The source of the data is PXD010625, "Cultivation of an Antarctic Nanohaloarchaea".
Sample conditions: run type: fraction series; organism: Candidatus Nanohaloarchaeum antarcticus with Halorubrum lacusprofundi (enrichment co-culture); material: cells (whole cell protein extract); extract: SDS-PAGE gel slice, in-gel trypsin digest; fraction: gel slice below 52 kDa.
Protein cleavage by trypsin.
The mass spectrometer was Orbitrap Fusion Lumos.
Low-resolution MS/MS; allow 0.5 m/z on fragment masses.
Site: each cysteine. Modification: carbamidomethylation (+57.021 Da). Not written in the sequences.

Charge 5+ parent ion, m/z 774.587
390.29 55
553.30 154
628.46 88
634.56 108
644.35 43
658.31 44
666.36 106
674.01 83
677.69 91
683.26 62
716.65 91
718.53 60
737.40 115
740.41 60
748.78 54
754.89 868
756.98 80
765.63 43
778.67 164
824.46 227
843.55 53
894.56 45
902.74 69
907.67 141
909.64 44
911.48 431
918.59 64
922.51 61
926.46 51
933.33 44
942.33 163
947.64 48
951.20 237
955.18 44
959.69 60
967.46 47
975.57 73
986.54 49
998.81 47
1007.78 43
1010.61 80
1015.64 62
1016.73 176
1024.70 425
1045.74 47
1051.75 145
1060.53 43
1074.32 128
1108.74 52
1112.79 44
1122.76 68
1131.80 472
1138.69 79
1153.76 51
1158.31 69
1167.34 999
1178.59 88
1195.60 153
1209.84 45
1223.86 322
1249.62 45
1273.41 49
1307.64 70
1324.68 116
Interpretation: VMIDKVHAAAEDRTFESFVDAIVEGNLSSAIYGDAK 0.99
Modified residues: none; Elemental formula: C170H266N44O57S; Intensity explained: 68%; Bonds covered: 16 of 35; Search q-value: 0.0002; Measured neutral mass: 3867.899 Da; Residues the ladder does not order: V1-A8, A9-E16, F18-V19, N26-L27, G33-K36
Annotation:
390.29  y4
553.30  y5
666.36  y6
737.40  y7
824.46  y8
911.48  y9
1138.69  y11
1195.60  y12
1324.68  y13
894.56  b8
907.67  b16^2
951.20  b17^2
1074.32  b19^2
716.65  b19^3
1131.80  b20^2
754.89  b20^3
1167.34  b21^2
778.67  b21^3
1223.86  b22^2
1273.41  b23^2
1178.59  y12-NH3
1307.64  y13-NH3
947.64  b9-H2O
1024.70  b18^2 or y10